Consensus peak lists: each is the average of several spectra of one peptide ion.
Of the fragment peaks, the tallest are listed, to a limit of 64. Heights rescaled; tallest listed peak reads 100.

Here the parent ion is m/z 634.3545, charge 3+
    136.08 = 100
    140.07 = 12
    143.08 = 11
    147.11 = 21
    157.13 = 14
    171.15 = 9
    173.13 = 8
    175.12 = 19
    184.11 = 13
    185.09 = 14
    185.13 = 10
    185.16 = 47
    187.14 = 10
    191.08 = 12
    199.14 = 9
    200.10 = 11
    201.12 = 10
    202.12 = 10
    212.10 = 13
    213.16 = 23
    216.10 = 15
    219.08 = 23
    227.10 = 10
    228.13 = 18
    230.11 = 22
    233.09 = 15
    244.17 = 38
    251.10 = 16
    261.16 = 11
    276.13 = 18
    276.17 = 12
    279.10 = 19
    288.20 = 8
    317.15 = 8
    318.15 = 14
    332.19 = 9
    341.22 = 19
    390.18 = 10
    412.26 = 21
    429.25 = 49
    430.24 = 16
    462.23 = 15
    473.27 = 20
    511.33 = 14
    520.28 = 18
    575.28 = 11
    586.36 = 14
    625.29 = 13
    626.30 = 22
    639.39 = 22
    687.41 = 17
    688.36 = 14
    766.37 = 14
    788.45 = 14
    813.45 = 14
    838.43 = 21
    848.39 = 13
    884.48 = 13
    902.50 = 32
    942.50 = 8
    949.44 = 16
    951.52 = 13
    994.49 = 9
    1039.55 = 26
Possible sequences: {"LVQAVFQNVNTTITQPK": 0.99}
Order not fixed by the main ion series: L1-V2, F6-V9, T14-Q15
Assigned peaks:
    136.08 = 100 [?]
    140.07 = 12 [?]
    143.08 = 11 [?]
    147.11 = 21 [y1]
    157.13 = 14 [?]
    171.15 = 9 [?]
    173.13 = 8 [?]
    175.12 = 19 [?]
    184.11 = 13 [?]
    185.09 = 14 [?]
    185.13 = 10 [?]
    185.16 = 47 [a2]
    187.14 = 10 [?]
    191.08 = 12 [?]
    199.14 = 9 [?]
    200.10 = 11 [?]
    201.12 = 10 [?]
    202.12 = 10 [?]
    212.10 = 13 [?]
    213.16 = 23 [b2]
    216.10 = 15 [?]
    219.08 = 23 [?]
    227.10 = 10 [?]
    228.13 = 18 [y4-H2O²⁺]
    230.11 = 22 [?]
    233.09 = 15 [?]
    244.17 = 38 [y2]
    251.10 = 16 [?]
    261.16 = 11 [?]
    276.13 = 18 [?]
    276.17 = 12 [?]
    279.10 = 19 [?]
    288.20 = 8 [?]
    317.15 = 8 [int(NTT)]
    318.15 = 14 [?]
    332.19 = 9 [?]
    341.22 = 19 [b3]
    390.18 = 10 [int(FQN)]
    412.26 = 21 [b4]
    429.25 = 49 [?]
    430.24 = 16 [?]
    462.23 = 15 [?]
    473.27 = 20 [y4]
    511.33 = 14 [b5]
    520.28 = 18 [?]
    575.28 = 11 [?]
    586.36 = 14 [y5]
    625.29 = 13 [?]
    626.30 = 22 [?]
    639.39 = 22 [?]
    687.41 = 17 [y6]
    688.36 = 14 [?]
    766.37 = 14 [?]
    788.45 = 14 [y7]
    813.45 = 14 [?]
    838.43 = 21 [?]
    848.39 = 13 [?]
    884.48 = 13 [y8-H2O]
    902.50 = 32 [y8]
    942.50 = 8 [?]
    949.44 = 16 [?]
    951.52 = 13 [?]
    994.49 = 9 [?]
    1039.55 = 26 [?]

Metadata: The analysed material came from Escherichia coli. The method of fragmentation was HCD.